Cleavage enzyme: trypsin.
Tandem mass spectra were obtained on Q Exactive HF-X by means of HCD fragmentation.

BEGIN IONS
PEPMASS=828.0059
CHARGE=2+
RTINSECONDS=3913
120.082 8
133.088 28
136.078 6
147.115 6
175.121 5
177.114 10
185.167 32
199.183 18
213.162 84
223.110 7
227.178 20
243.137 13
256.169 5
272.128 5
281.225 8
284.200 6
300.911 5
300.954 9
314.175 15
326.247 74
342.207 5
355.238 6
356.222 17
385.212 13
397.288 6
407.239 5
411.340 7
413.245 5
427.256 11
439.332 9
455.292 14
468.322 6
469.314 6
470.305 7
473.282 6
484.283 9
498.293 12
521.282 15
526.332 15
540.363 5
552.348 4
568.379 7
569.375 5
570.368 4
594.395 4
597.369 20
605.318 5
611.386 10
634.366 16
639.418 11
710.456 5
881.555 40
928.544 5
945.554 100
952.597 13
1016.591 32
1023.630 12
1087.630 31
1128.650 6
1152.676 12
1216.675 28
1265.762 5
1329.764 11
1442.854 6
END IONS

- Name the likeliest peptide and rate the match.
  1) LVLLEAAPTILNM(ox)LK, probability 99%

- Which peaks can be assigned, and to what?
  147.115,y1
185.167,a2
199.183,int. LL-CO
213.162,b2
227.178,int. LL
243.137,int. LE
272.128,int. EAA
314.175,int. LEA
326.247,b3
356.222,int. LLE
385.212,int. LEAA
407.239,y3
411.340,a4
439.332,b4
455.292,int. VLLE
473.282,y8²⁺
521.282,y4
568.379,b5
570.368,y5-CH4SO
634.366,y5
639.418,b6
710.456,b7
881.555,y8-CH4SO
945.554,y8
952.597,y9-CH4SO
1016.591,y9
1023.630,y10-CH4SO
1087.630,y10
1152.676,y11-CH4SO
1216.675,y11
1265.762,y12-CH4SO
1329.764,y12
1442.854,y13

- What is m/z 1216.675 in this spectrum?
  m/z 1216.675 is assigned as y11, that is, the last 11 residues (EAAPTILNMLK), charge 1+.